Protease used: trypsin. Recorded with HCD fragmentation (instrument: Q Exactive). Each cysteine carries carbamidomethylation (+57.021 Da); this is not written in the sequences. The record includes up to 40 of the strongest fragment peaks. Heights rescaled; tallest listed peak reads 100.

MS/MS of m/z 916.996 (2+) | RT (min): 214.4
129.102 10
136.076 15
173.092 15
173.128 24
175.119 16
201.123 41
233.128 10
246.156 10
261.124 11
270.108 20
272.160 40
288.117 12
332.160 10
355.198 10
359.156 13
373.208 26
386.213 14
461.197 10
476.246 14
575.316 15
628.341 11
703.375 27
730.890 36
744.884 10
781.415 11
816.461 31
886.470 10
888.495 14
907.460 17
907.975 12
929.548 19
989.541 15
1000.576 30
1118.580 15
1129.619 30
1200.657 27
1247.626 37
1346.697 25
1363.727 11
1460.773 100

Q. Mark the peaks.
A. y1 = 175.119 | y2 = 246.156 | y4 = 476.246 | y5 = 575.316 | y6 = 703.375 | y7 = 816.461 | y8 = 929.548 | y9 = 1000.576 | y10 = 1129.619 | y11 = 1200.657 | y12 = 1363.727 | y13 = 1460.773 | y13 2+ = 730.890 | y14 2+ = 781.415 | b2 = 201.123 | b3 = 272.160 | b4 = 373.208 | y12-NH3 = 1346.697 | b4-H2O = 355.198 | a2 = 173.128 | int(AT) = 173.092 | int(PY-CO) = 233.128 | int(PY) = 261.124 | int(PYA) = 332.160 | imm Y = 136.076

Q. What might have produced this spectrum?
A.
* SLATPYAEALLQVTEAR (confidence 99%)

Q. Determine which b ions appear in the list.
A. b2, b3 and b4.

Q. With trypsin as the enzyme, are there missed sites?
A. None were missed.

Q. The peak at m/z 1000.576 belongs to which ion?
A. m/z 1000.576 is y9: the last 9 residues (ALLQVTEAR), charge 1+.